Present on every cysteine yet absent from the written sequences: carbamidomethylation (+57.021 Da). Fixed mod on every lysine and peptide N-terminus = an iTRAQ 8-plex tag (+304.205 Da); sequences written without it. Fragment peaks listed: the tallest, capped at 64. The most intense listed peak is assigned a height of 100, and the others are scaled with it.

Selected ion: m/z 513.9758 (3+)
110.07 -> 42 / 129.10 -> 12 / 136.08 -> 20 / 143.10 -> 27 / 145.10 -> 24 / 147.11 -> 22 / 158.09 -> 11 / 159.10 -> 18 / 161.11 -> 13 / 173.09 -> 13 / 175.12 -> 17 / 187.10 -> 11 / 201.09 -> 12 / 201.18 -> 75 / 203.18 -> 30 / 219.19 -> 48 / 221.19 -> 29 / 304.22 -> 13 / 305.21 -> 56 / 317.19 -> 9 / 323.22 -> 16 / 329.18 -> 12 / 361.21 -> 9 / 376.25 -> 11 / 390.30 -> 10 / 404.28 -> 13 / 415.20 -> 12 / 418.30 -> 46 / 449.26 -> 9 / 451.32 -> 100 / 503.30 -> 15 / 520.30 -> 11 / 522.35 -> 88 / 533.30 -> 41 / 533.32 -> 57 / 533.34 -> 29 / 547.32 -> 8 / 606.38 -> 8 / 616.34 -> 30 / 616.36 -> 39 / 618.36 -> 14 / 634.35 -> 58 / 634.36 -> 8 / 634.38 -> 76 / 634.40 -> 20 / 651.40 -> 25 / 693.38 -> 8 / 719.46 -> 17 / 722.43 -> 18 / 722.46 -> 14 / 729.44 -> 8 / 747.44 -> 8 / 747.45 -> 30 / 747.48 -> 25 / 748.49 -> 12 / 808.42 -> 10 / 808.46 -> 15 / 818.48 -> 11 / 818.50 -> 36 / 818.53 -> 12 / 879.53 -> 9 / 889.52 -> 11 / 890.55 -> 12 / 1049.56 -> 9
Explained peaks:
  451.32 y1
  522.35 y2
  533.32 b2
  305.21 intact tag
  418.30 b1
  616.36 b3-H2O
  818.50 b5
  747.45 b4
  651.40 y3
  722.43 y4
  719.46 a4
  889.52 b6
  390.30 a1
  317.19 y3-H2O^2
  606.38 a3
  634.36 b3
  729.44 b4-H2O
ID: LDTLAAEAK
Conf.: near certain
Monoisotopic mass: 1538.9129 Da
Error: -4.8 ppm
Matched intensity: 37%
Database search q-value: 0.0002
Neutral mass: 1538.906 Da

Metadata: Sample origin: Arachis hypogaea. The sample: run type: fraction series; material: shell; extract: high-pH reversed-phase peptide fraction; itraq channels: mixed treatment conditions. The digest was prepared with trypsin. The instrument used was TripleTOF 5600.